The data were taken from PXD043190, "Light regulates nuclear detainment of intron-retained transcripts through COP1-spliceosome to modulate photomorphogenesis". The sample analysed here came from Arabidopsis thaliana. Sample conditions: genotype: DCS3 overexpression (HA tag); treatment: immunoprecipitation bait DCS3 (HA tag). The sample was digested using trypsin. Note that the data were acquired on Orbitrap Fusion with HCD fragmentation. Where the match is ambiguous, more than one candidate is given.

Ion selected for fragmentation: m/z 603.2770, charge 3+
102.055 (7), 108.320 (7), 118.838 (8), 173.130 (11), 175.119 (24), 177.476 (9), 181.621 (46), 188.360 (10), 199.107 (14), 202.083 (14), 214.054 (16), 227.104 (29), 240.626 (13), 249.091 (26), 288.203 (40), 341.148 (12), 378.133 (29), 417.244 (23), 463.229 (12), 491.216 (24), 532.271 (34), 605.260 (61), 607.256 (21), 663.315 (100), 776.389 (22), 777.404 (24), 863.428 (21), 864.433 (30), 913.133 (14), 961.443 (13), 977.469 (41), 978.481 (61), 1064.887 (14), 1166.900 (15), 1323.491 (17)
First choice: TM(+15.99)EINPENSIMDELR - 0.99
Modified residues: oxidation on M2; Precursor error: -2.0 ppm; Matched intensity: 60%; Bonds covered: 12 of 14; Precursor neutral mass: 1806.809 Da
Peak identities:
ion	m/z
y1 +R	175.119
y2 +L	288.203
y3 +E	417.244
y4 +D	532.271
y5 +M	663.315
y6 +I	776.389
y7 +S	863.428
y8 +N	977.469
b2 +TM(+15.99)	249.091
b3 +E	378.133
b4 +I	491.216
b5 +N	605.260
int. PE-CO	199.107
int. NS	202.083
int. PE	227.104
int. NPE	341.148
Imm-E	102.055